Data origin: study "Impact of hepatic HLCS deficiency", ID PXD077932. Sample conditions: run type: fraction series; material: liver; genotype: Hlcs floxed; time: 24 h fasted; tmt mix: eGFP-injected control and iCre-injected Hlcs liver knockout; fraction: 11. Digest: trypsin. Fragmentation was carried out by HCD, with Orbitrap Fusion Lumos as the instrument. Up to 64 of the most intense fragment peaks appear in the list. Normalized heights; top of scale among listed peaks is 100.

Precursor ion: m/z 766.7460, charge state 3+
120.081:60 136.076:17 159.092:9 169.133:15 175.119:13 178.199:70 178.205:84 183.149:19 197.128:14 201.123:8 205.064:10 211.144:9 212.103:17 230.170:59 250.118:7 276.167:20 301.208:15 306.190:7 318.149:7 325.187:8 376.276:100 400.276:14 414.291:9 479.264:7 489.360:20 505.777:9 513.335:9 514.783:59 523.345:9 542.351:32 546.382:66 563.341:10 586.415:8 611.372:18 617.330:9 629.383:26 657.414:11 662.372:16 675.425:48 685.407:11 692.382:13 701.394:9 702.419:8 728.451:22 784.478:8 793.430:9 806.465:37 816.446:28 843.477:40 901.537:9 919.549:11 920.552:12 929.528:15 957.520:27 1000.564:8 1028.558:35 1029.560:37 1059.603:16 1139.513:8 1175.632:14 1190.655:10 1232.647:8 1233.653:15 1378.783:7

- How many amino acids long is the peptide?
  Its length is 17 residues.

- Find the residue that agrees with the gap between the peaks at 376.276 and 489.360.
  gap=113.084; residue=leucine or isoleucine (L/I); residue mass=113.084

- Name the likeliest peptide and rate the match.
  [TMT6plex]-ALQSVDNAFGM[Oxidation]LMEGLK[TMT6plex] - 99%

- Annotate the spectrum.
  376.276 (y1); 546.382 (y3); 120.081 (imm. F); 230.170 (intact tag); 675.425 (y4); 843.477 (b6); 806.465 (y5); 1029.560 (b8+i); 1028.558 (b8); 542.351 (b3); 957.520 (b7); 629.383 (b4); 728.451 (b5); 489.360 (y2); 611.372 (b4-18); 1059.603 (y8-64); 301.208 (b1); 929.528 (a7); 1175.632 (b9); 920.552 (y6+i); 919.549 (y6); 657.414 (y4-18); 205.064 (int GM[Oxidation]); 414.291 (b2); 901.537 (y6-18); 1232.647 (b10); 1000.564 (a8); 318.149 (int GM[Oxidation]L)

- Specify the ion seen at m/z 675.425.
  The peak at m/z 675.425 is the ion y4, which here means the last 4 residues (EGLK), charge 1+.

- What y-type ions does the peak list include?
  y1, y2, y3, y4, y5 and y6.

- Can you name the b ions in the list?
  b1, b2, b3, b4, b5, b6, b7, b8, b9 and b10.